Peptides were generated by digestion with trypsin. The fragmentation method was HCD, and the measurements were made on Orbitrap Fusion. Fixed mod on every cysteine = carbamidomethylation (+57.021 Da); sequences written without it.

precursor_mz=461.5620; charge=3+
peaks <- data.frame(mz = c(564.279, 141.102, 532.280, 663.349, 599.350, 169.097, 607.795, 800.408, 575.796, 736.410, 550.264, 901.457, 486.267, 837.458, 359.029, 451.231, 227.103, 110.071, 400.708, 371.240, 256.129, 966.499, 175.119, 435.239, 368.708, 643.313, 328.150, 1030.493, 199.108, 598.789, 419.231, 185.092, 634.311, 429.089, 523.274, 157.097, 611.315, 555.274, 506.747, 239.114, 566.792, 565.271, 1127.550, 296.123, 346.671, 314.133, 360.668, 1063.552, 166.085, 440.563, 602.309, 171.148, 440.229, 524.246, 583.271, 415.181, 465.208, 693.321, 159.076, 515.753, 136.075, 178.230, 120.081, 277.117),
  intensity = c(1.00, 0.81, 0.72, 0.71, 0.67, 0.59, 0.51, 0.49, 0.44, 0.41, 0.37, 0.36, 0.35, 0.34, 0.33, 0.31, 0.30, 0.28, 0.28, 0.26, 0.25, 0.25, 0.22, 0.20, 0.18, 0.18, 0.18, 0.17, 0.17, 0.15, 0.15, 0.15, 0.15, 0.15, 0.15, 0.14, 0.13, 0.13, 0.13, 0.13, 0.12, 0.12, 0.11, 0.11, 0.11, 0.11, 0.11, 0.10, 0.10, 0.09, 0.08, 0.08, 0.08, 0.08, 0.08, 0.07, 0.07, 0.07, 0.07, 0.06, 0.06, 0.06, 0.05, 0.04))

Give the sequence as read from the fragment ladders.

Precursor m/z = 461.5620, charge = 3+, neutral mass = 1381.664 Da.

The y series is read from the C-terminus and starts from water plus a proton (19.018):
y1 175.119: +156.101 = R
y3 435.239: +260.120 = a gap consistent with L/I + M(+15.99), or P + Y
y4 550.264: +115.025 = D
y5 663.349: +113.085 = L/I
y6 800.408: +137.059 = H
y7 901.457: +101.049 = T
y8 1030.493: +129.036 = E
y9 1127.550: +97.057 = P
Gap from the last y ion to MH+: 255.12 = a stretch of undetermined residues

b series | from N-terminus | start H+ (1.007):
b2 169.097: +168.090 = a gap consistent with A + P
b3 256.129: +87.032 = S
b(n) 583.271: +327.142 = a stretch of undetermined residues

Reading, N- to C-terminus: {168.090}SPETHLD{260.120}R (unresolved stretches are given as masses). Mass does not tell L from I, so L stands for either.

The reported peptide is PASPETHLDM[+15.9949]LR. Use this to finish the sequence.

The gap of 168.090 is PA, calculated 168.090.
The gap of 260.120 is M[+15.9949]L, calculated 260.119.
Calculated mass 1381.666 Da; observed 1381.664 Da.

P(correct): 99%
Peak assignments: 175.119 y1 +R | 435.239 y3 +M[+15.9949]L | 550.264 y4 +D | 663.349 y5 +L | 800.408 y6 +H | 400.708 y6++ | 901.457 y7 +T | 451.231 y7++ | 1030.493 y8 +E | 515.753 y8++ | 1127.550 y9 +P | 564.279 y9++ | 607.795 y10++ +S | 643.313 y11++ +A | 169.097 b2 +PA | 256.129 b3 +S | 583.271 b6 +PET | 360.668 b7++ +H | 371.240 y3-CH4SO | 486.267 y4-CH4SO | 599.350 y5-CH4SO | 736.410 y6-CH4SO | 368.708 y6-CH4SO++ | 837.458 y7-CH4SO | 419.231 y7-CH4SO++ | 966.499 y8-CH4SO | 506.747 y8-H2O++ | 1063.552 y9-CH4SO | 532.280 y9-CH4SO++ | 555.274 y9-H2O++ | 575.796 y10-CH4SO++ | 598.789 y10-H2O++ | 611.315 y11-CH4SO++ | 634.311 y11-H2O++ | 141.102 a2 | 440.229 precursor-CH4SO+++ | 157.097 int(SP-CO) | 159.076 int(AS) | 185.092 int(SP) | 199.108 int(PE-CO) | 227.103 int(PE) | 239.114 int(TH) | 296.123 int(SPE-H2O) | 314.133 int(SPE) | 328.150 int(PET) | 415.181 int(SPET) | 465.208 int(PETH) | 693.321 int(PETHLD) | 110.071 imm. H | 440.563 precursor-CH4SO+++ 13C